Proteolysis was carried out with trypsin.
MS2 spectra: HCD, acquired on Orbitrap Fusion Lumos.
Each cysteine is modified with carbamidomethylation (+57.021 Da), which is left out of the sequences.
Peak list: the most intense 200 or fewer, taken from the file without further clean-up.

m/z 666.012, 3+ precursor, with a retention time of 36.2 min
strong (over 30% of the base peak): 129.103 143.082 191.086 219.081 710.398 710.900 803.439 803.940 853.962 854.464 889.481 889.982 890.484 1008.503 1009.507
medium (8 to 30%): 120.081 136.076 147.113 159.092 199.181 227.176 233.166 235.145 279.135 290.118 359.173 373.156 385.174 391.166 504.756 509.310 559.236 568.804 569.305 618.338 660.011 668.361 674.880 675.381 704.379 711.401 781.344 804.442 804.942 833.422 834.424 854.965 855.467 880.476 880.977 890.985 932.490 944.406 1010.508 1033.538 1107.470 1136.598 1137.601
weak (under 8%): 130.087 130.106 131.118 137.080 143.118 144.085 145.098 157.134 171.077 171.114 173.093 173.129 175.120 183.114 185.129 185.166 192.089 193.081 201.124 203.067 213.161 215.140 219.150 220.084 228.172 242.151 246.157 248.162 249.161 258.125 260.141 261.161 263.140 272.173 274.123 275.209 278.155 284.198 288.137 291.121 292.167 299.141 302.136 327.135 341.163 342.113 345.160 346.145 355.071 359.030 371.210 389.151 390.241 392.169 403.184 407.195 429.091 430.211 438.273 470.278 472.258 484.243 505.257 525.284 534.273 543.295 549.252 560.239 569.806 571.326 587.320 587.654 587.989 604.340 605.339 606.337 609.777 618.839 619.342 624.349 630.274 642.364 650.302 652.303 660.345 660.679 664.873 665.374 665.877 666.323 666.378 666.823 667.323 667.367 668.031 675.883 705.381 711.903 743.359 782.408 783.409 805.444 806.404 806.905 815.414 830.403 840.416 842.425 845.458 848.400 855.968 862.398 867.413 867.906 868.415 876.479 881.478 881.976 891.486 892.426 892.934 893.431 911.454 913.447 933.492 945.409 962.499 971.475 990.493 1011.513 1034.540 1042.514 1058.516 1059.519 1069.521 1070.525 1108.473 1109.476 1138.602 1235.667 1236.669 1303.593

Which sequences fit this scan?
1) SMATWALVKPESADAYKK	0.99

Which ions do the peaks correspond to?
129.103 y1-H2O | 130.087 y1-NH3 | 130.106 y1-H2O M+1 | 136.076 imm Y | 137.080 imm Y M+1 | 145.098 internal AT-CO | 147.113 y1 | 157.134 internal AL-CO | 159.092 imm W | 173.093 internal AT | 185.129 internal AL | 185.166 internal LV-CO | 191.086 a2 | 192.089 a2 M+1 | 213.161 internal LV | 219.081 b2 | 220.084 b2 M+1 | 228.172 internal VK | 258.125 internal WA | 260.141 internal TW-CO | 275.209 y2 | 284.198 internal ALV | 288.137 internal TW | 290.118 b3 | 291.121 b3 M+1 | 292.167 internal YK | 341.163 internal ATW-H2O | 359.173 internal ATW | 371.210 internal WAL | 373.156 b4-H2O | 385.174 internal PESA | 391.166 b4 | 392.169 b4 M+1 | 430.211 internal ATWA | 438.273 y3 | 470.278 internal WALV | 472.258 internal TWAL | 504.756 y9++ | 505.257 y9++ M+1 | 509.310 y4 | 543.295 b10++ | 559.236 b5-H2O | 560.239 b5-H2O M+1 | 568.804 y10++ | 569.305 y10++ M+1 | 569.806 y10++ M+2 | 618.338 y11++ | 618.839 y11++ M+1 | 619.342 y11++ M+2 | 630.274 b6-H2O | 660.011 p-H2O+++ | 660.345 p-H2O+++ M+1 | 660.679 p-H2O+++ M+2 | 674.880 y12++ | 675.381 y12++ M+1 | 675.883 y12++ M+2 | 710.398 y13++ | 710.900 y13++ M+1 | 711.401 y13++ M+2 | 711.903 y13++ M+3 | 743.359 b7-H2O | 782.408 y7 | 783.409 y7 M+1 | 803.439 y14++ | 803.940 y14++ M+1 | 804.442 y14++ M+2 | 804.942 y14++ M+3 | 842.425 b8-H2O | 853.962 y15++ | 854.464 y15++ M+1 | 854.965 y15++ M+2 | 855.467 y15++ M+3 | 880.476 y16-H2O++ | 880.977 y16-H2O++ M+1 | 881.478 y16-H2O++ M+2 | 881.976 y16-H2O++ M+3 | 889.481 y16++ | 889.982 y16++ M+1 | 890.484 y16++ M+2 | 890.985 y16++ M+3 | 911.454 y8 | 990.493 y9-H2O | 1008.503 y9 | 1009.507 y9 M+1 | 1010.508 y9 M+2 | 1011.513 y9 M+3 | 1136.598 y10 | 1137.601 y10 M+1 | 1138.602 y10 M+2 | 1235.667 y11 | 1236.669 y11 M+1

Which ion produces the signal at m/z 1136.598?
The annotation at m/z 1136.598 is y10, which stands for the last 10 residues (KPESADAYKK), charge 1+.

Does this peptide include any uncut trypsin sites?
The peptide has 1, after K17.

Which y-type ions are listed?
y1, y2, y3, y4, y7, y8, y9, y10, y11, y12, y13, y14, y15 and y16.

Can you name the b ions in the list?
b2, b3, b4 and b10.